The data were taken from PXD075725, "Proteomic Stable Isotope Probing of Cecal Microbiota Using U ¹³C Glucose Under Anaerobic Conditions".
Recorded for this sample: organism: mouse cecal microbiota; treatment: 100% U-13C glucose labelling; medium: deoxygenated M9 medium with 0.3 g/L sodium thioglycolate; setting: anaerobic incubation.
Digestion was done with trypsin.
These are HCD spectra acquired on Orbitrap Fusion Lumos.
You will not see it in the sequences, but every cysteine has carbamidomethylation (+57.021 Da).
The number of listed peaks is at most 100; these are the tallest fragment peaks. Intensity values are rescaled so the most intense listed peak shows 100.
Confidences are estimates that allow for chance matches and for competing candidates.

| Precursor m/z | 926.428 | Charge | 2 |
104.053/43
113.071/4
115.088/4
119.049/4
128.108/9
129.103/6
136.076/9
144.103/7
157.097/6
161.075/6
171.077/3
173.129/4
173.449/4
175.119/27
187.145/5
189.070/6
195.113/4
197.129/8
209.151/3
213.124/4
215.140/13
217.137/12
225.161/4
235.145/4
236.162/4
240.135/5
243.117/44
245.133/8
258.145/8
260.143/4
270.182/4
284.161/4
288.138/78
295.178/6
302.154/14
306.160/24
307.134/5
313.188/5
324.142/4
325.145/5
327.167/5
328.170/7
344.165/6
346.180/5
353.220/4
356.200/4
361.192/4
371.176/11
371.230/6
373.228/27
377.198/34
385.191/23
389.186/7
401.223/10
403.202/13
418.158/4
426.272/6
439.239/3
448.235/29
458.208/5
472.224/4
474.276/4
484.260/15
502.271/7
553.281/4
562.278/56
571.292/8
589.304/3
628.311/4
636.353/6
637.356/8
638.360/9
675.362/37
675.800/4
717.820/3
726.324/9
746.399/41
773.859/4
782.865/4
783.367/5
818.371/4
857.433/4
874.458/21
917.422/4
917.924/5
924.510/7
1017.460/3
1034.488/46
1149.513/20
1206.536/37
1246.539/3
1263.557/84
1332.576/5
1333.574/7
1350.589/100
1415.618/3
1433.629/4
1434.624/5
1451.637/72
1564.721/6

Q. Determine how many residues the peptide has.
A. Its length is 18 residues.

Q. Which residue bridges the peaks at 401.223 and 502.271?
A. With a residue mass of 101.048, threonine (T) matches the gap of 101.048.

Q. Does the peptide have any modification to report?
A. No modification to report.

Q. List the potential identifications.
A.
1) VGMLTSGGDCQALNAAMR	almost certain

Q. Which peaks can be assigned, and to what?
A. 175.119 is y1, 306.160 is y2, 377.198 is y3, 448.235 is y4, 562.278 is y5, 675.362 is y6, 746.399 is y7, 874.458 is y8, 1034.488 is y9, 1149.513 is y10, 1206.536 is y11, 1263.557 is y12, 1350.589 is y13, 675.800 is y13(2+), 1451.637 is y14, 726.324 is y14(2+), 1564.721 is y15, 782.865 is y15(2+), 157.097 is b2, 288.138 is b3, 401.223 is b4, 502.271 is b5, 589.304 is b6, 818.371 is b9, 857.433 is y8-NH3, 1017.460 is y9-NH3, 1246.539 is y12-NH3, 1332.576 is y13-H2O, 1333.574 is y13-NH3, 1433.629 is y14-H2O, 1434.624 is y14-NH3, 773.859 is y15-H2O(2+), 484.260 is b5-H2O, 571.292 is b6-H2O, 628.311 is b7-H2O, 129.103 is a2, 260.143 is a3, 373.228 is a4, 474.276 is a5, 917.422 is p-H2O(2+), 917.924 is p-NH3(2+), 161.075 is internal GM-CO, 187.145 is internal LT-CO, 189.070 is internal GM, 197.129 is internal LT-H2O, 215.140 is internal LT, 217.137 is internal ML-CO, 245.133 is internal ML, 302.154 is internal GML, 313.188 is internal QAL, 328.170 is internal MLT-H2O, 346.180 is internal MLT, 403.202 is internal GMLT, 104.053 is imm M, 783.367 is y15(2+) isotope

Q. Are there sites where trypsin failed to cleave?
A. No.

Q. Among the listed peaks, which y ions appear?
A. y1, y2, y3, y4, y5, y6, y7, y8, y9, y10, y11, y12, y13, y14 and y15.